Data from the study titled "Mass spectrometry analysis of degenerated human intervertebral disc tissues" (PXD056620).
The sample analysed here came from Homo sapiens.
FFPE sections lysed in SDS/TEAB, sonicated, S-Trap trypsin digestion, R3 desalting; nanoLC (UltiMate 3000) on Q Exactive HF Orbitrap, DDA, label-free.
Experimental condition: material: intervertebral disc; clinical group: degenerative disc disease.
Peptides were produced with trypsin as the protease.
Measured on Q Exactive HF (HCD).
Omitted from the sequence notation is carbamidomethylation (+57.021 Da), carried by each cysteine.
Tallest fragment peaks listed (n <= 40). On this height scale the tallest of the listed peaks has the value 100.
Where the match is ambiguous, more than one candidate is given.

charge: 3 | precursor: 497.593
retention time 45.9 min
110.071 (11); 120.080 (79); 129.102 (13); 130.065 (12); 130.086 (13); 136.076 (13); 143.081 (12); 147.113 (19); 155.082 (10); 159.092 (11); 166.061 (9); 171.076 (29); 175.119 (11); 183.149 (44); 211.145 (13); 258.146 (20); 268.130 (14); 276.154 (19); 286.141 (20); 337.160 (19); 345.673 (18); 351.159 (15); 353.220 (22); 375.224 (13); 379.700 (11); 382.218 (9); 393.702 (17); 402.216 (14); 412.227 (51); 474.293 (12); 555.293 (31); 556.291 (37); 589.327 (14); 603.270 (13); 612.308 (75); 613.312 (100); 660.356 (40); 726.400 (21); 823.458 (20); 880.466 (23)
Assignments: immonium H (110.071), immonium F (120.080), y1-H2O (129.102), y1-NH3 (130.086), immonium Y (136.076), y1 (147.113), b1 (166.061), y2-H2O (258.146), y2 (276.154), internal-ADV (286.141), b5-NH3^2 (351.159), y3 (375.224), y4 (474.293), y6 (660.356)
Top hit: (+27.99)-HKYNFIADVVEK
Assignment confidence: leaning, 80%